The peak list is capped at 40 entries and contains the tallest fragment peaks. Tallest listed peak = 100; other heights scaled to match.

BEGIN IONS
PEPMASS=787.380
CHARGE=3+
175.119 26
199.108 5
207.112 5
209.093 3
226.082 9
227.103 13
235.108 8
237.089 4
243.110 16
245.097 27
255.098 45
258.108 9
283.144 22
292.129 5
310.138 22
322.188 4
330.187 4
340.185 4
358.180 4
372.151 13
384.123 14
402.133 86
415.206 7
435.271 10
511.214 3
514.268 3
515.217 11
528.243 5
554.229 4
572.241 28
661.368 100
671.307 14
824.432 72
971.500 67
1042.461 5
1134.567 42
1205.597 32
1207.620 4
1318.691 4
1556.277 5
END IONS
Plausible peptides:
- (+27.99)-EPM(+15.99)IGVNQELAYFYPELFR	90%
Modifications: formylation on the N-terminus and oxidation on M3; Intensity explained: 88%; Bonds covered: 14 of 18; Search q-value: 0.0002; From protein: Alpha-S1-casein (CSN1S1, P02662); Location: 148-166; Observed mass: 2359.118 Da
Fragment ions:
175.119 → y1
207.112 → int. AY-CO
227.103 → a2
235.108 → int. AY
237.089 → b2-H2O
243.110 → int. NQ
245.097 → int. PM(+15.99)
255.098 → b2
258.108 → int. QE
322.188 → y2
340.185 → int. PEL
358.180 → int. PM(+15.99)I
372.151 → int. NQE
384.123 → b3-H2O
402.133 → b3
435.271 → y3
514.268 → int. PM(+15.99)IGV
515.217 → b4
554.229 → b5-H2O
572.241 → b5
661.368 → y5
671.307 → b6
824.432 → y6
971.500 → y7
1042.461 → b9
1134.567 → y8
1205.597 → y9
1318.691 → y10

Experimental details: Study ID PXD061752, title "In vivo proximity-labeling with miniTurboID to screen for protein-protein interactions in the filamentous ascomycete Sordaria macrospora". Organism of origin: Sordaria macrospora. The sample: material: mycelium, biotin affinity-enriched proteins; medium: Biomalt maize medium. Digestion was done with trypsin. The instrument in this experiment was Q Exactive HF. Fragment peaks have been charge-reduced to 1+ wherever their charge could be determined.